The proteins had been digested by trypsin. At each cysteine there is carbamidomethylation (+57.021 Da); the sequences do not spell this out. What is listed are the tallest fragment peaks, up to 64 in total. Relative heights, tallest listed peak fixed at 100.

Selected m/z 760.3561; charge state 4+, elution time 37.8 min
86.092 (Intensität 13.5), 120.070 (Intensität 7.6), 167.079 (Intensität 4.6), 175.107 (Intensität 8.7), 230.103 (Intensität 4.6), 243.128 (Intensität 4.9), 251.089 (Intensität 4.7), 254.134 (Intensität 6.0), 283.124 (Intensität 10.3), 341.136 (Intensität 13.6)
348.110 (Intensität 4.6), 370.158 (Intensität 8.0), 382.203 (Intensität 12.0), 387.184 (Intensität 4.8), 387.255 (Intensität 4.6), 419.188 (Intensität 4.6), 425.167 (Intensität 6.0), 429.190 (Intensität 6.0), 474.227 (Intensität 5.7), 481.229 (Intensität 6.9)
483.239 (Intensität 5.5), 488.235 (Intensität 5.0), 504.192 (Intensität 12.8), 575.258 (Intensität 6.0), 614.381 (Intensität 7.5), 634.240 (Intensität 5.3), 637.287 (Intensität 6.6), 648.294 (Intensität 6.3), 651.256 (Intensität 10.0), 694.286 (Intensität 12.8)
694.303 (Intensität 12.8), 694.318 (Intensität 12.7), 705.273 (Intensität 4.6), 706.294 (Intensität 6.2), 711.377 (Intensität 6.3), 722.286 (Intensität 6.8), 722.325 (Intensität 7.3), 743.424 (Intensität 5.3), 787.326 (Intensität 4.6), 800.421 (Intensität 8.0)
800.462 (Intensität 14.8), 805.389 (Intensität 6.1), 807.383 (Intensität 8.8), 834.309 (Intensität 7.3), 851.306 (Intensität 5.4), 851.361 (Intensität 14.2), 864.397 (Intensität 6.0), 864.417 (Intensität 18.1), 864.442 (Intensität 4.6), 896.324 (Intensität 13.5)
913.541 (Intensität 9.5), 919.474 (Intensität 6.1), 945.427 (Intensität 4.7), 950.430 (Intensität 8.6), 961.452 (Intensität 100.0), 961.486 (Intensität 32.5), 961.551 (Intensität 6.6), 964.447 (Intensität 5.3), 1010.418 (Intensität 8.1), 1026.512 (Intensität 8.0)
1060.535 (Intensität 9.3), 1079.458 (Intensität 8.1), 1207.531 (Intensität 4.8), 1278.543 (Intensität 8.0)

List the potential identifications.
PENYFAEVEQAAFTPANVVPGIGYSPDR [0.99]

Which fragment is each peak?
341.136 is b3, 370.158 is y3-NH3, 382.203 is internal PANV, 387.184 is y3, 429.190 is internal AEVE, 474.227 is y4, 481.229 is y9++, 504.192 is b4, 634.240 is b5-NH3, 637.287 is y5, 651.256 is b5, 694.318 is y6, 705.273 is b6-NH3, 722.325 is b6, 807.383 is y7, 834.309 is b7-NH3, 851.361 is b7, 864.417 is y8, 950.430 is b8, 961.486 is y9, 1060.535 is y10, 1079.458 is b9, 1207.531 is b10, 1278.543 is b11

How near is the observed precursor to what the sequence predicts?
Expected m/z 760.3687; deviation -16.6 ppm.

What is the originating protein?
Catalase (katA, Q9ZKX5, Helicobacter pylori), residues 303 to 330.

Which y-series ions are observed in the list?
y3, y4, y5, y6, y7, y8, y9 and y10.